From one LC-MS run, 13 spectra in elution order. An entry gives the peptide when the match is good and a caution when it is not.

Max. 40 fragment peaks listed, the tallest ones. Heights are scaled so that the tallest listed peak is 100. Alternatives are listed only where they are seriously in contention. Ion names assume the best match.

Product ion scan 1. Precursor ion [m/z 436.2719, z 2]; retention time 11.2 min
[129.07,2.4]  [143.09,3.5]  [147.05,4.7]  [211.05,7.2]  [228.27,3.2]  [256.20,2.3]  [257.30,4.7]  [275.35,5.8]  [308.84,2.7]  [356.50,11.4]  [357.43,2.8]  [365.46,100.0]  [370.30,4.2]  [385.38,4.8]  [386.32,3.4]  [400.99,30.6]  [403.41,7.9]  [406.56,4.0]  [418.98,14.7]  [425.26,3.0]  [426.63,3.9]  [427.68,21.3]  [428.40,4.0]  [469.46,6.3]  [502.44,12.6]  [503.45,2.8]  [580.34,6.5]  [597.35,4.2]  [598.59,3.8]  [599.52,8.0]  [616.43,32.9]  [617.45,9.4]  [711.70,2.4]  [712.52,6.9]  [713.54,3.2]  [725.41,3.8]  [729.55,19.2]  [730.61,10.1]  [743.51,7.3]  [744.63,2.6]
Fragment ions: 147.05 y1+ +K, 275.35 y2+ +K, 403.41 y3+ +Q, 502.44 y4+ +V, 616.43 y5+ +N, 308.84 y5++, 729.55 y6+ +L, 365.46 y6++, 400.99 y7++ +A, 143.09 b2+ +AA, 256.20 b3+ +L, 370.30 b4+ +N, 469.46 b5+ +V, 597.35 b6+ +Q, 725.41 b7+ +K, 257.30 y2-H2O+, 385.38 y3-H2O+, 599.52 y5-NH3+, 712.52 y6-NH3+, 580.34 b6-NH3+, 228.27 a3+, 427.68 parent-H2O++, 503.45 y4+ iso1, 617.45 y5+ iso1, 713.54 y6-NH3+ iso1, 730.61 y6+ iso1
Top candidate: AALNVQKK - low, 50%; else AAINVQKK - low, 50%
Observed mass: 870.529 Da

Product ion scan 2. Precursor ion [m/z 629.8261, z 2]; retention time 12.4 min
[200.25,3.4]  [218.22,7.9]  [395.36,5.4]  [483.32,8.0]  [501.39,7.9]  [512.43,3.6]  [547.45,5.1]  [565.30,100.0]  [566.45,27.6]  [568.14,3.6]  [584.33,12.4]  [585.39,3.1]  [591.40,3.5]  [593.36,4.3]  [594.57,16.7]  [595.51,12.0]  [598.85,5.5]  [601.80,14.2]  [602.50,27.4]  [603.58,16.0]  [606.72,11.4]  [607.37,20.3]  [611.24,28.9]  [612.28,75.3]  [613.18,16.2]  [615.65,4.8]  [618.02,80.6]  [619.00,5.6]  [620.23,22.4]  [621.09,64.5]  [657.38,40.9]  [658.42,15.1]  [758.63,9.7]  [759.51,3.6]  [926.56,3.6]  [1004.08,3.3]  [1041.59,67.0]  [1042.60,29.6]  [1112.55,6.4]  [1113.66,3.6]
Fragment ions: 218.22 y2+ +AK, 501.39 y5+ +PAD, 602.50 y6+ +T, 657.38 b6+, 758.63 b7+ +T, 926.56 b9+ +PA, 1041.59 b10+ +D, 1112.55 b11+ +A, 200.25 y2-H2O+, 483.32 y5-H2O+, 584.33 y6-H2O+, 621.09 parent-H2O++, 658.42 b6+ iso1, 759.51 b7+ iso1, 1042.60 b10+ iso1, 1113.66 b11+ iso1
Top candidate: VRTNADTPADAK - high, 90%
Formula: C51H87N17O20
Precursor mass error: +5.0 ppm
Observed mass: 1257.638 Da

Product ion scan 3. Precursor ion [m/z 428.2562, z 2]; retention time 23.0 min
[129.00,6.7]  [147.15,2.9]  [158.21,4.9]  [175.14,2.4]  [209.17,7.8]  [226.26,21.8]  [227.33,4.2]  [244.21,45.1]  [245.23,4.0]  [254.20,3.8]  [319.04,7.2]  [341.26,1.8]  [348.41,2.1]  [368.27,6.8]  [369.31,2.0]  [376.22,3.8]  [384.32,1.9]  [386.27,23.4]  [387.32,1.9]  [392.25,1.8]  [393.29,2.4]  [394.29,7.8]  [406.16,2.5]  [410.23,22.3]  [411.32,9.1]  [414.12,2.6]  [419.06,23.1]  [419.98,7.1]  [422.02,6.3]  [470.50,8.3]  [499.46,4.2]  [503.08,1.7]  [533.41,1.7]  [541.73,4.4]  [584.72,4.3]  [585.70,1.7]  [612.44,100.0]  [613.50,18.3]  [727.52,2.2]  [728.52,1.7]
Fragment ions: 147.15 y1+ +K, 244.21 y2+ +P, 470.50 y4+ +LI, 386.27 b3+ +RND, 499.46 b4+ +L, 612.44 b5+ +I, 226.26 y2-H2O+, 254.20 b2-NH3+, 368.27 b3-H2O+, 419.06 parent-H2O++, 387.32 b3+ iso1, 613.50 b5+ iso1
Top candidate: RNDLIPK - very high, 98%
Formula: C37H66N12O11
Precursor mass error: +0.5 ppm
From protein: DNA-directed RNA polymerase subunit beta (rpoB, A0A1M5ZRY5)
Observed mass: 854.498 Da

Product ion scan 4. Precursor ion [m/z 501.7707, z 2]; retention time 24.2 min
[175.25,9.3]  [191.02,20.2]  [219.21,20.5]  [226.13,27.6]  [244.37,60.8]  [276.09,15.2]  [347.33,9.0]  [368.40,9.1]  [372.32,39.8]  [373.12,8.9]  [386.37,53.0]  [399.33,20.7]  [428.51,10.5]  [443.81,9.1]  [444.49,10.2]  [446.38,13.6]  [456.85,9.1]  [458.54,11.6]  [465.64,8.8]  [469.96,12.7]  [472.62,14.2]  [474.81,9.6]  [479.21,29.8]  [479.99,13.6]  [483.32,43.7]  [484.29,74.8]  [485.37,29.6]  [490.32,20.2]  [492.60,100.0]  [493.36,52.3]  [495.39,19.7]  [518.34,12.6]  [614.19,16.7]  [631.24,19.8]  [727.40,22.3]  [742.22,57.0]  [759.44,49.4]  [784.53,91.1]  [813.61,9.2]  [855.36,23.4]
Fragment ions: 244.37 y2+ +PK, 372.32 y3+ +Q, 727.40 y6+ +NQI, 784.53 y7+ +G, 855.36 y8+ +A, 428.51 y8++, 219.21 b2+ +FA, 276.09 b3+ +G, 518.34 b5+ +NQ, 631.24 b6+ +I, 759.44 b7+ +Q, 226.13 y2-H2O+, 191.02 a2+, 492.60 parent-H2O++, 373.12 y3+ iso1
Top candidate: FAGNQIQPK - very high, 99%
Formula: C45H71N13O13
Precursor mass error: -2.6 ppm
From protein: DUF4132 domain-containing protein (SAMN02745229_02635, A0A1M5ZTS7)
Observed mass: 1001.527 Da

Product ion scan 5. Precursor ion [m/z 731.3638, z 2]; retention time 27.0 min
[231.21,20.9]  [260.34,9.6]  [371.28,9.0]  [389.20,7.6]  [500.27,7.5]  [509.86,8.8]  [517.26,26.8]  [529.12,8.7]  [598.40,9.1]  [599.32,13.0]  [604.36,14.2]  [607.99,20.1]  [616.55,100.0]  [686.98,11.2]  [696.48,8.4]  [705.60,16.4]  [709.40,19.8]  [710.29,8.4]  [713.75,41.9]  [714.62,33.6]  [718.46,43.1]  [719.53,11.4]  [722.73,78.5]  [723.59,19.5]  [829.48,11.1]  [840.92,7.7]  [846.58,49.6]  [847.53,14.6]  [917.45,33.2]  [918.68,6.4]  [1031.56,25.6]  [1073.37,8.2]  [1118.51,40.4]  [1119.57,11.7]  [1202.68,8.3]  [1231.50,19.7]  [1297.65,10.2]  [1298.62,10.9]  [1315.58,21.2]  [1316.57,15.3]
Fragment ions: 260.34 y2+ +LK, 389.20 y3+ +E, 604.36 y5+ +SQ, 718.46 y6+ +N, 846.58 y7+ +Q, 917.45 y8+ +A, 1031.56 y9+ +N, 1118.51 y10+ +S, 1231.50 y11+ +L, 231.21 b2+ +TE, 1073.37 b10+, 1202.68 b11+ +E, 1315.58 b12+ +L, 371.28 y3-H2O+, 500.27 y4-NH3+, 829.48 y7-NH3+, 598.40 b6-H2O+, 599.32 b6-NH3+, 1297.65 b12-H2O+, 1298.62 b12-NH3+, 517.26 y4+ or a5+, 616.55 y11++ or b6+, 722.73 parent-H2O++, 719.53 y6+ iso1, 847.53 y7+ iso1, 1119.57 y10+ iso1, 1316.57 b12+ iso1
Top candidate: TELSNAQNSQELK - very high, 99%
Formula: C59H100N18O25
Precursor mass error: +1.6 ppm
From protein: Multidrug resistance efflux pump (SAMN02745229_00977, A0A1M5WAN8)
Observed mass: 1460.713 Da

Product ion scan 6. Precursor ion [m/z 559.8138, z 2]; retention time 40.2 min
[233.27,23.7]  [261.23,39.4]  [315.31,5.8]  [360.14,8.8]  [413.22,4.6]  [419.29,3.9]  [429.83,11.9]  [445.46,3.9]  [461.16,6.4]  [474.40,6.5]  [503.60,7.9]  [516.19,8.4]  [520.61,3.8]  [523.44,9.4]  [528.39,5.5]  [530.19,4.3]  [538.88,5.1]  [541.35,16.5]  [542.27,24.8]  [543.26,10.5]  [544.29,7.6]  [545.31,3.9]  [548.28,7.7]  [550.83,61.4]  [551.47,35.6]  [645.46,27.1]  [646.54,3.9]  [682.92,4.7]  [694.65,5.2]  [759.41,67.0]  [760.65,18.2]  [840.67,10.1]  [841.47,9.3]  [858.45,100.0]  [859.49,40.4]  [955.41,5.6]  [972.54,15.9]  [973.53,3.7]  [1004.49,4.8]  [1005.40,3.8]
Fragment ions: 461.16 y4+, 645.46 y6+ +SP, 759.41 y7+ +N, 858.45 y8+ +V, 429.83 y8++, 261.23 b2+ +LF, 360.14 b3+ +V, 474.40 b4+ +N, 972.54 b9+, 541.35 y5-NH3+, 233.27 a2+, 550.83 parent-H2O++, 646.54 y6+ iso1, 973.53 b9+ iso1
Top candidate: LFVNSPNSIK - very high, 99%
Formula: C51H83N13O15
Precursor mass error: -0.1 ppm
From protein: Acetyl-CoA carboxylase, carboxyltransferase component (SAMN02745229_02303, A0A1M5ZIK5)
Observed mass: 1117.613 Da

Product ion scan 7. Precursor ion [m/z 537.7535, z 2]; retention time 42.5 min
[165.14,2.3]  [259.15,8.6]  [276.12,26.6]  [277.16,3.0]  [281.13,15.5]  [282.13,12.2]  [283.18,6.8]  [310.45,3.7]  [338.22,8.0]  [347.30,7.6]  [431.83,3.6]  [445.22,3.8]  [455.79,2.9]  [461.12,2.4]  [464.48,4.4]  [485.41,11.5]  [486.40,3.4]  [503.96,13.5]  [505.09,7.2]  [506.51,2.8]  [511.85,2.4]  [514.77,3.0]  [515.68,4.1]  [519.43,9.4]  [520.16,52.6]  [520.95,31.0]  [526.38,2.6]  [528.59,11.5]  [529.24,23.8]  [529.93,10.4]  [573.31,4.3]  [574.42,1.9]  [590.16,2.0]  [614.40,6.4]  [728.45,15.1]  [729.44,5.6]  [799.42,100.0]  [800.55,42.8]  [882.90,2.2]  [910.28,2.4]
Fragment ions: 338.22 y2+ +YR, 485.41 y3+ +F, 614.40 y4+ +E, 728.45 y5+ +N, 799.42 y6+ +A, 464.48 y7++ +Q, 276.12 b2+ +FQ, 347.30 b3+ +A, 259.15 b2-NH3+, 573.31 b5-NH3+, 486.40 y3+ iso1, 574.42 b5-NH3+ iso1, 729.44 y5+ iso1, 800.55 y6+ iso1
Top candidate: FQANEFYR - very high, 99%
Formula: C50H67N13O14
Precursor mass error: -0.6 ppm
From protein: Glycogen synthase (glgA, A0A1M5X2V7)
Observed mass: 1073.492 Da

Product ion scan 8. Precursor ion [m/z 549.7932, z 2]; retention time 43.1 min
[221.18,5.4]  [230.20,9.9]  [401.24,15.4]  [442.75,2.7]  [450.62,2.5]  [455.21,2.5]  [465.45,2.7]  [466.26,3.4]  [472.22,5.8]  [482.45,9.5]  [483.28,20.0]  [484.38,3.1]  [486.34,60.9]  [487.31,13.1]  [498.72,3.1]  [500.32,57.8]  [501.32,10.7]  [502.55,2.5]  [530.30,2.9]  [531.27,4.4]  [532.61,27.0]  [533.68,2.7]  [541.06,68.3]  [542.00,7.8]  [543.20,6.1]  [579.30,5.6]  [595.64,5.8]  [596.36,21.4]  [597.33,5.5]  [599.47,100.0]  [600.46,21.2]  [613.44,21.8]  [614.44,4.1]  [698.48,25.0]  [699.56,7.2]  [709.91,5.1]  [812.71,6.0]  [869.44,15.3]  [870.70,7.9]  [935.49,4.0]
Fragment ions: 486.34 y4+, 599.47 y5+ +L, 698.48 y6+ +V, 812.71 y7+ +N, 869.44 y8+ +G, 230.20 b2+ +ND, 401.24 b4+ +GN, 500.32 b5+ +V, 613.44 b6+ +L, 483.28 b5-NH3+, 596.36 b6-NH3+, 935.49 b9-NH3+, 541.06 parent-H2O++, 484.38 b5-NH3+ iso1, 487.31 y4+ iso1, 501.32 b5+ iso1, 597.33 b6-NH3+ iso1, 600.46 y5+ iso1, 614.44 b6+ iso1, 699.56 y6+ iso1
Top candidate: NDGNVLPLEK - very high, 99%
Formula: C47H79N13O17
Precursor mass error: +0.1 ppm
From protein: Beta-glucosidase (SAMN02745229_00733, A0A1M5U735)
Observed mass: 1097.572 Da

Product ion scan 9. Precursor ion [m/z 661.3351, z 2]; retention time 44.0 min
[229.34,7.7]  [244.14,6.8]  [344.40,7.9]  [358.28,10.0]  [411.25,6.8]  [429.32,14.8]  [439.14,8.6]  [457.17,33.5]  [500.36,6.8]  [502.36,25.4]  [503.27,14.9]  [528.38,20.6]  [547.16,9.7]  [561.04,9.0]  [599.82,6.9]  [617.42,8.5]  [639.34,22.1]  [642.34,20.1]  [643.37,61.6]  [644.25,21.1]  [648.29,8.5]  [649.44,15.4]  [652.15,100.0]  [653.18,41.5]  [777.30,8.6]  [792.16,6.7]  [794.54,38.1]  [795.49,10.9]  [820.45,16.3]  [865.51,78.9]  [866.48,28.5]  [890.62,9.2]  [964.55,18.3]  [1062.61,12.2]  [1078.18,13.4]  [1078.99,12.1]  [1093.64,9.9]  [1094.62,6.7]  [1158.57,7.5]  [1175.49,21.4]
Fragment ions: 502.36 y4+, 794.54 y6+ +EY, 865.51 y7+ +A, 964.55 y8+ +V, 1093.64 y9+ +E, 229.34 b2+ +ID, 358.28 b3+ +E, 457.17 b4+ +V, 528.38 b5+ +A, 820.45 b7+ +EY, 1062.61 b9+ +NQ, 1175.49 b10+ +L, 639.34 b6-H2O+, 1158.57 b10-NH3+, 429.32 a4+, 500.36 a5+, 652.15 parent-H2O++, 795.49 y6+ iso1, 866.48 y7+ iso1, 1094.62 y9+ iso1
Top candidate: IDEVAEYNQLK - very high, 99%
Formula: C58H92N14O21
Precursor mass error: -0.4 ppm
From protein: Cystathionine beta-lyase family protein involved in aluminum resistance (SAMN02745229_01078, A0A1M5WMY5)
Observed mass: 1320.656 Da

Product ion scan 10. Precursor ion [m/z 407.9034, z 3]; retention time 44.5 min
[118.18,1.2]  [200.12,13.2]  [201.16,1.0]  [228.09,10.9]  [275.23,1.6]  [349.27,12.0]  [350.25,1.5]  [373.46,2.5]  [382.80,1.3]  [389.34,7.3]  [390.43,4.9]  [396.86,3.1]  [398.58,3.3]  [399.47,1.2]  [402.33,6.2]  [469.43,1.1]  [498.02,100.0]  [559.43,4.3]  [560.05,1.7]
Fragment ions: 498.02 y10++, 228.09 b2+ +NI, 398.58 b4+ +GI, 200.12 a2+ or b4++, 402.33 parent-H2O+++, 399.47 b4+ iso1
Top candidate: NIGIIAHIDAGK - high, 90%
Formula: C54H92N16O16
Precursor mass error: +0.5 ppm
Observed mass: 1220.688 Da

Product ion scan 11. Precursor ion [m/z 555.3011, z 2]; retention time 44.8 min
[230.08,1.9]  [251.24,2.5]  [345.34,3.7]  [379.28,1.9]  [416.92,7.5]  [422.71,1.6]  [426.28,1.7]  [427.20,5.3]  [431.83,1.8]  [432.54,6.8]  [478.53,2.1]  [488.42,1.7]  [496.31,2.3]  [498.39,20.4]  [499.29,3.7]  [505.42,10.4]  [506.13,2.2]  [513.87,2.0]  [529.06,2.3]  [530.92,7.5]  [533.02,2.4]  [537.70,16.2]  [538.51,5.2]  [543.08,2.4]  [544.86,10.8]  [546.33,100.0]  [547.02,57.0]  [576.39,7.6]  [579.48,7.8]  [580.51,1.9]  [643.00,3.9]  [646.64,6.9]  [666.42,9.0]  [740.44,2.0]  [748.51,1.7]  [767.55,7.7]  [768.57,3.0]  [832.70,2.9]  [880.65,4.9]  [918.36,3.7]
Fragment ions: 345.34 y3+ +GLR, 579.48 y5+ +FS, 666.42 y6+ +S, 767.55 y7+ +T, 880.65 y8+ +I, 427.20 b4-NH3+, 748.51 b7-NH3+, 546.33 parent-H2O++, 580.51 y5+ iso1, 768.57 y7+ iso1
Top candidate: QTITSFSGLR - very high, 99%
Formula: C48H80N14O16
Precursor mass error: -0.0 ppm
From protein: Glycerol-3-phosphate dehydrogenase (SAMN02745229_00329, A0A1M5QI89)
Observed mass: 1108.588 Da

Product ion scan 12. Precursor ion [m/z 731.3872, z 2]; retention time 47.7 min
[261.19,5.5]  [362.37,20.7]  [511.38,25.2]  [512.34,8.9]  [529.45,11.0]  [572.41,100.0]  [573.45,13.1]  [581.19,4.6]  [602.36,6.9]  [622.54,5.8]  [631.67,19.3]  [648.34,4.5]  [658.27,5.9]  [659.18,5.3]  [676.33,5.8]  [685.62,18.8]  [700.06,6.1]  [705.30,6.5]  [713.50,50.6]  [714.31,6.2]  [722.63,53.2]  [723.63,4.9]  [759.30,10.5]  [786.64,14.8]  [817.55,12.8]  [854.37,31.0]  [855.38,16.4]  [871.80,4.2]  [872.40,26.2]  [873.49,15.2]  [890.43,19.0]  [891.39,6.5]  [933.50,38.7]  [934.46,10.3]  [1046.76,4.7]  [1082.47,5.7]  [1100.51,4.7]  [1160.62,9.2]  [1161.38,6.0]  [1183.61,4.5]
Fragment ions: 261.19 y3+ +GGK, 362.37 y4+ +T, 572.41 y6+ +PI, 685.62 y7+ +L, 786.64 y8+ +T, 933.50 y9+ +M[Oxidation], 1046.76 y10+ +I, 1160.62 y11+ +N, 581.19 y11++, 631.67 y12++ +T, 529.45 b5+, 676.33 b6+ +M[Oxidation], 890.43 b8+ +TL, 1100.51 b10+ +PI, 622.54 y12-H2O++, 511.38 b5-H2O+, 759.30 b7-H2O+, 872.40 b8-H2O+, 1082.47 b10-H2O+, 1183.61 b11-H2O+, 648.34 a6+, 722.63 parent-H2O++, 573.45 y6+ iso1, 891.39 b8+ iso1, 934.46 y9+ iso1
Top candidate: EATNIM[Oxidation]TLPITGGK - very high, 99%
Formula: C62H108N16O22S
Precursor mass error: +3.7 ppm
From protein: Carbamoyl-phosphate synthase large subunit (SAMN02745229_01268, A0A1M5X469)
Observed mass: 1460.760 Da

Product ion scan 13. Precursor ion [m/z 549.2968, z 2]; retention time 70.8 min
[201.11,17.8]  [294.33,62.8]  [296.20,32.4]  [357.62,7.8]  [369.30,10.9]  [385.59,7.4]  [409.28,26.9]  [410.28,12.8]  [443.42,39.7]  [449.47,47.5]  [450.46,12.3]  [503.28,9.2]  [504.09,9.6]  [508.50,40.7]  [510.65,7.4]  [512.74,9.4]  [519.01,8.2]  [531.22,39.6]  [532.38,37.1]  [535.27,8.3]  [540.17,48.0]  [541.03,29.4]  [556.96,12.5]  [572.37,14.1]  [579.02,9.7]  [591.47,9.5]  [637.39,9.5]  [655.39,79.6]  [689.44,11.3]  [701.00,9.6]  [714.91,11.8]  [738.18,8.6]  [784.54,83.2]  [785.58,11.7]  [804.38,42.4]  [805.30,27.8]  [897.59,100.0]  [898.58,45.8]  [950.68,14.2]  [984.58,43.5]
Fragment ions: 294.33 y2+ +FK, 409.28 y3+ +D, 508.50 y4+ +V, 655.39 y5+ +F, 784.54 y6+ +E, 897.59 y7+ +L, 449.47 y7++, 984.58 y8+ +S, 201.11 b2+ +LS, 443.42 b4+ +LE, 689.44 b6+ +FV, 804.38 b7+ +D, 637.39 y5-H2O+, 296.20 b3-H2O+, 572.37 b5-H2O+, 540.17 parent-H2O++, 785.58 y6+ iso1, 805.30 b7+ iso1, 898.58 y7+ iso1
Top candidate: LSLEFVDFK - very high, 99%
Formula: C53H80N10O15
Precursor mass error: -1.3 ppm
Observed mass: 1096.579 Da

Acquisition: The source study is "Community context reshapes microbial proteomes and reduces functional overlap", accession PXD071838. Seven gut bacterial species were grown in YCFA medium with wheat straw fiber or fructose as single cultures, pairwise cultures and four-member consortia to test how community partners reshape each species' proteome. Cell pellets and culture supernatants were profiled by GeLC-MS/MS or fractionated shotgun proteomics. Protease: trypsin. Fragmentation used: CID. MS2 resolution: low (0.5 m/z tolerance).